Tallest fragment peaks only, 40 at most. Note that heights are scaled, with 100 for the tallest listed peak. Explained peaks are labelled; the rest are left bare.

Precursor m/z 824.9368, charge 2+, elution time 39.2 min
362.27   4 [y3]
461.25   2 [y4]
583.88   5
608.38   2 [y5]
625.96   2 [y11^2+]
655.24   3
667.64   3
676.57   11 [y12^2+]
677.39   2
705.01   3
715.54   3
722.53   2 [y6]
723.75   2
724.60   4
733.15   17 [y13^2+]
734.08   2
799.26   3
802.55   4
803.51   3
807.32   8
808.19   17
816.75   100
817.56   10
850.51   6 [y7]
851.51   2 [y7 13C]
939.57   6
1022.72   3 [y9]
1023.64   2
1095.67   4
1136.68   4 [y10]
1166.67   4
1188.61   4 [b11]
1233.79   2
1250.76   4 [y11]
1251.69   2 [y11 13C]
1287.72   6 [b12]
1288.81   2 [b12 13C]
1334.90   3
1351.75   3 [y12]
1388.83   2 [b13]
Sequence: AILTNNGDKNFVTNK (0.99)
PTMs: none
Formula: C71H117N21O24
Calculated mass: 1647.8580 Da
Precursor error: +0.6 ppm
Bond coverage: 11 of 14
Protein match: Manganese transport regulator (feoA, A0A0H3K6K5)
Organism: Staphylococcus aureus
Order not fixed by the main ion series: A1-I2, G7-D8, N14-K15

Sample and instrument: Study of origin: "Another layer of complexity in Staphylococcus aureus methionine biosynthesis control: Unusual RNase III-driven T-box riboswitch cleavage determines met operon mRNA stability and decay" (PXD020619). Source organism: Staphylococcus aureus subsp. aureus str. Newman. The sample: strain: Newman; material: cells; medium: chemically defined medium without methionine; treatment: methionine addition after methionine deprivation; dose: 10 mM methionine; time: 240 min after methionine addition; method: Orbitrap Elite, label-free. Enzyme used for proteolysis: trypsin. Fragmentation | CID. Expect fragment mass errors of up to 0.5 m/z.